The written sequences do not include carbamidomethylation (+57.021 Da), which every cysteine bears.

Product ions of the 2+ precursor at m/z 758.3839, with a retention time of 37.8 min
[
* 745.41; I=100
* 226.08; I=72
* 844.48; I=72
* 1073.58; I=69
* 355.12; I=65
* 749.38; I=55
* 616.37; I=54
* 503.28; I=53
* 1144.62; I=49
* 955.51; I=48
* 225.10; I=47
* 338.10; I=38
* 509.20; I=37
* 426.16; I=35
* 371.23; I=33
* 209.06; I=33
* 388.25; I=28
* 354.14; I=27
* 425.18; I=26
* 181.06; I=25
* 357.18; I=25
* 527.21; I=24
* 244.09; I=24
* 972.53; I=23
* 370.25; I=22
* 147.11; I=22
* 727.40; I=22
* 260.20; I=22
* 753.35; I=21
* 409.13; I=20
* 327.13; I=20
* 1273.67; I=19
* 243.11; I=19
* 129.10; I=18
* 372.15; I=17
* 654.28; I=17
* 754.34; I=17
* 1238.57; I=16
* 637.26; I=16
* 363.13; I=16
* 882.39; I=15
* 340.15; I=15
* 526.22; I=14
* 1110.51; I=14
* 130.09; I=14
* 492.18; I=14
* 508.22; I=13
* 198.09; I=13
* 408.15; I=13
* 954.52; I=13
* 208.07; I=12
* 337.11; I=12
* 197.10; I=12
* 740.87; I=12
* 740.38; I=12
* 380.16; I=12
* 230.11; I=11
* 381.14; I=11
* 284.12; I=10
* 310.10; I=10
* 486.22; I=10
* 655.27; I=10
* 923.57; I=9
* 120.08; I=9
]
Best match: QNQ[+0.9840]ATQVELDQLK
ID confidence: fairly confident, 95%
PTMs: deamidation on Q3; Elemental formula: C63H106N18O25; Intensity explained: 76%; From protein: CLOCK-interacting pacemaker (CIPC, Q9C0C6); Position in protein: 342-354; Organism: Homo sapiens; Measured neutral mass: 1514.753 Da; Order not shown by the fragments: Q1-N2
Matched peaks:
[
* 745.41; I=100 y6
* 226.08; I=72 b2-17
* 844.48; I=72 y7
* 1073.58; I=69 y9
* 355.12; I=65 b3-17
* 749.38; I=55 precursor-18^2
* 616.37; I=54 y5
* 503.28; I=53 y4
* 1144.62; I=49 y10
* 955.51; I=48 y8-17
* 225.10; I=47 b2-18
* 338.10; I=38 unassigned
* 509.20; I=37 unassigned
* 426.16; I=35 b4-17
* 371.23; I=33 y3-17
* 209.06; I=33 unassigned
* 388.25; I=28 y3
* 354.14; I=27 b3-18
* 425.18; I=26 b4-18
* 181.06; I=25 unassigned
* 357.18; I=25 internal QVE
* 527.21; I=24 b5-17
* 244.09; I=24 internal NQ[+0.9840]
* 972.53; I=23 y8
* 370.25; I=22 y3-18
* 147.11; I=22 y1
* 727.40; I=22 y6-18
* 260.20; I=22 y2
* 753.35; I=21 b7-18
* 409.13; I=20 unassigned
* 327.13; I=20 unassigned
* 1273.67; I=19 y11
* 243.11; I=19 b2
* 129.10; I=18 y1-18
* 372.15; I=17 b3
* 654.28; I=17 b6-18
* 754.34; I=17 b7-17
* 1238.57; I=16 b11-18
* 637.26; I=16 unassigned
* 363.13; I=16 unassigned
* 882.39; I=15 b8-18
* 340.15; I=15 unassigned
* 526.22; I=14 b5-18
* 1110.51; I=14 b10-18
* 130.09; I=14 y1-17
* 492.18; I=14 unassigned
* 508.22; I=13 unassigned
* 198.09; I=13 unassigned
* 408.15; I=13 unassigned
* 954.52; I=13 y8-18
* 208.07; I=12 unassigned
* 337.11; I=12 unassigned
* 197.10; I=12 unassigned
* 740.87; I=12 unassigned
* 740.38; I=12 unassigned
* 380.16; I=12 unassigned
* 230.11; I=11 internal TQ
* 381.14; I=11 unassigned
* 284.12; I=10 unassigned
* 310.10; I=10 unassigned
* 486.22; I=10 unassigned
* 655.27; I=10 b6-17
* 923.57; I=9 unassigned
* 120.08; I=9 unassigned
]

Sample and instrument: The biological source of the sample is Homo sapiens. Proteins were subjected to digestion with trypsin. Fragmented by HCD.